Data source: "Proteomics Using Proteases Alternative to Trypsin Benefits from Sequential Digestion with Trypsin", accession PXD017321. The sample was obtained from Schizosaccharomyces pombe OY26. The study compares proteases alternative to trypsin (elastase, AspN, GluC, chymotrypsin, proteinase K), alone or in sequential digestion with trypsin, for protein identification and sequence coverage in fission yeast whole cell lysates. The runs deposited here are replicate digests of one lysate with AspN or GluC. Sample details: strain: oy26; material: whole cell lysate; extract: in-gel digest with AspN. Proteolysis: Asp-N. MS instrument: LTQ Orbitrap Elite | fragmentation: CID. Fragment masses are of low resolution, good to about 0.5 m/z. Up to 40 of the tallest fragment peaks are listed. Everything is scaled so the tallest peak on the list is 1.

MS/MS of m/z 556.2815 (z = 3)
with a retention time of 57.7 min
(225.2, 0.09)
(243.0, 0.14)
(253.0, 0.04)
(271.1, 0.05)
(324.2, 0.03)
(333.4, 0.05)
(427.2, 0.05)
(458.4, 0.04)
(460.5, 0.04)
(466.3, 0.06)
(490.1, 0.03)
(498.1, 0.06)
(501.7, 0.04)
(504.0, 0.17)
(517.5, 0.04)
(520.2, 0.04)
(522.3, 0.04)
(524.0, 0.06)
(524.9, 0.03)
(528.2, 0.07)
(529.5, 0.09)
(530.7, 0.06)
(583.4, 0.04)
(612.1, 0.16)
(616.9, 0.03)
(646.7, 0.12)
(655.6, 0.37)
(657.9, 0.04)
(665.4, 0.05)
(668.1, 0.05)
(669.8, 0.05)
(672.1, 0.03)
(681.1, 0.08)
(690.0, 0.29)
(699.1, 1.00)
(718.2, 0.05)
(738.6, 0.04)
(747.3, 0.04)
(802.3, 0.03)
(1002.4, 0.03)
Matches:
1. [Acetyl]-DLSSGHLLHHTLGTH - 0.80
Neutral mass: 1665.823 Da
Matched peaks:
(225.2, 0.09) = unassigned
(243.0, 0.14) = a2
(253.0, 0.04) = b2-H2O
(271.1, 0.05) = b2
(324.2, 0.03) = unassigned
(333.4, 0.05) = unassigned
(427.2, 0.05) = unassigned
(458.4, 0.04) = y8++
(460.5, 0.04) = unassigned
(466.3, 0.06) = unassigned
(490.1, 0.03) = unassigned
(498.1, 0.06) = unassigned
(501.7, 0.04) = b9++
(504.0, 0.17) = y14+++
(517.5, 0.04) = unassigned
(520.2, 0.04) = unassigned
(522.3, 0.04) = unassigned
(524.0, 0.06) = unassigned
(524.9, 0.03) = unassigned
(528.2, 0.07) = y5
(529.5, 0.09) = unassigned
(530.7, 0.06) = unassigned
(583.4, 0.04) = y10++
(612.1, 0.16) = y11++ or b11-H2O++
(616.9, 0.03) = unassigned
(646.7, 0.12) = y12-H2O++
(655.6, 0.37) = y12++
(657.9, 0.04) = unassigned
(665.4, 0.05) = y6
(668.1, 0.05) = unassigned
(669.8, 0.05) = unassigned
(672.1, 0.03) = unassigned
(681.1, 0.08) = unassigned
(690.0, 0.29) = y13-H2O++
(699.1, 1.00) = y13++
(718.2, 0.05) = unassigned
(738.6, 0.04) = unassigned
(747.3, 0.04) = unassigned
(802.3, 0.03) = y7
(1002.4, 0.03) = b9